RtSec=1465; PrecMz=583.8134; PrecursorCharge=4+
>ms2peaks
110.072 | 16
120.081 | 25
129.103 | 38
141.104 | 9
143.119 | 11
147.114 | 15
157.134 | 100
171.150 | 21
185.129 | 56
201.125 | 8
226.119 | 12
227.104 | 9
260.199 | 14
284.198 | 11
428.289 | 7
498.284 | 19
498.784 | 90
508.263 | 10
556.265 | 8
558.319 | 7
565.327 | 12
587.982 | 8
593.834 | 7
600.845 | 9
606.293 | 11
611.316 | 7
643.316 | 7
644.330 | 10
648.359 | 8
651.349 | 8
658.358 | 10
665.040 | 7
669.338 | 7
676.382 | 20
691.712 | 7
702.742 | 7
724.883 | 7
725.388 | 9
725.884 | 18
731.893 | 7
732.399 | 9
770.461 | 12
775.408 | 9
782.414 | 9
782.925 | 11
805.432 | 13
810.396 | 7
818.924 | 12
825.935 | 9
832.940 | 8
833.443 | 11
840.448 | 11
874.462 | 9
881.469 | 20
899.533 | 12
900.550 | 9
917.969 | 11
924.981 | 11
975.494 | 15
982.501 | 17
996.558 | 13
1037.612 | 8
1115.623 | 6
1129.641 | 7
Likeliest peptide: AIVVDSPTTFDAPVKDPQ(+0.98)RFK (confidence 95%)
Mods: deamidation on Q18 | Formula: C106H166N26O33 | Calculated monoisotopic mass: 2331.2111 Da | Precursor mass error: +5.8 ppm | Intensity explained: 39% | Cleavages seen: 13 of 20 | Protein match: Aldehyde ferredoxin oxidoreductase (GFC01_00320, A0A6N7IN37) | Residues: 200-220 | Measured neutral mass: 2331.224 Da
Peak assignments: {"120.081": "imm F", "129.103": "y1-H2O", "147.114": "y1", "157.134": "a2", "185.129": "b2", "284.198": "b3", "558.319": "y9++", "593.834": "y10++", "651.349": "y11++", "676.382": "y5", "724.883": "y12++", "725.388": "y12++ isotope", "775.408": "y13++", "825.935": "y14++", "874.462": "y15++", "917.969": "y16++", "975.494": "y17++", "1115.623": "y9"}

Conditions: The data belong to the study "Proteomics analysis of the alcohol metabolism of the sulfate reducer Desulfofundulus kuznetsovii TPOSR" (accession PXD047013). The biological source of the sample is Desulfofundulus sp. TPOSR. Recorded for this sample: strain: TPOSR (DSM 110707); genome: GCF_011393055.1; material: cells; treatment: methanol (20 mM) as electron donor; time: mid-exponential phase. Protein cleavage by trypsin. Fragmentation was carried out by HCD, with Orbitrap Exploris 480 as the instrument.